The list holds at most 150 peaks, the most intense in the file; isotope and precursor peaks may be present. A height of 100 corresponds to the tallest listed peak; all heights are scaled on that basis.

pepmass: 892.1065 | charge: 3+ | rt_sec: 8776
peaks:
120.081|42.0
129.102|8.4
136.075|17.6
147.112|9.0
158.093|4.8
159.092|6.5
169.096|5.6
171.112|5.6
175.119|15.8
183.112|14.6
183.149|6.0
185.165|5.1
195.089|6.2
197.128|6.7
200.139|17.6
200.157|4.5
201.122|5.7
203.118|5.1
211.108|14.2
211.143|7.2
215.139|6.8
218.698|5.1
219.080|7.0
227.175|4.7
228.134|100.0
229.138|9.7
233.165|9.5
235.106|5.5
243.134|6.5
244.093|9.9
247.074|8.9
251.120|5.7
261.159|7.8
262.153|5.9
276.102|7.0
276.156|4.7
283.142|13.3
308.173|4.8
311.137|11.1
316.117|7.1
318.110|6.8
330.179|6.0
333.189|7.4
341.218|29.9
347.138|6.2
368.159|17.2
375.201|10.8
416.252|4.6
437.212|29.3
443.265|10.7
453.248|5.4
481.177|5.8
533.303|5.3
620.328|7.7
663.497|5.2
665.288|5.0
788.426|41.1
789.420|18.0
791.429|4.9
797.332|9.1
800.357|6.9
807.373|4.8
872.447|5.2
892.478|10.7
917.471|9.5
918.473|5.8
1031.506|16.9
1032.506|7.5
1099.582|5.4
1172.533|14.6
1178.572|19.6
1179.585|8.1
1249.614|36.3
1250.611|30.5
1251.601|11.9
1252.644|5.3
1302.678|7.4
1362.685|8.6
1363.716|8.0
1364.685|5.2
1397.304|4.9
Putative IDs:
1. INLFMGGVGNDGHIAFNEPASSLASR (near certain, 99%)
Mods: none; Formula: C116H180N34O37S; Intensity explained: 56%; Cleavages seen: 13 of 25; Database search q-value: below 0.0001; Source protein: Glucosamine-6-phosphate deaminase (nagB, B4ESJ0); Location: 131-156; Taxon: Proteus mirabilis; Observed mass: 2673.298 Da; Residues the ladder does not order: I1-N2, F4-H13, P19-A20, S22-L23
Ion assignments: [(120.08, "imm F"), (158.09, "y1-NH3"), (169.10, "int. PA"), (175.12, "y1"), (183.11, "int. SL-H2O"), (195.09, "int. GH"), (200.14, "a2"), (201.12, "int. SL"), (211.11, "b2-NH3"), (228.13, "b2"), (229.14, "b2 M+1"), (233.17, "int. LF-CO"), (244.09, "int. NE"), (261.16, "int. LF"), (262.15, "y2"), (308.17, "int. GHI"), (333.19, "y3"), (341.22, "b3"), (375.20, "int. NLF"), (533.30, "y5"), (620.33, "y6"), (788.43, "y8"), (872.45, "b9-NH3"), (917.47, "y9"), (918.47, "y9 M+1"), (1031.51, "y10"), (1032.51, "y10 M+1"), (1178.57, "y11"), (1249.61, "y12"), (1250.61, "y12 M+1"), (1362.69, "y13")]

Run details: The study's record names Candida albicans and Proteus mirabilis HI4320. Sample details: strain: HI4320; medium: KBM cell culture medium; treatment: none (unconditioned medium); time: 5 h. The protease used was trypsin. What were the spectra measured on? Q Exactive HF.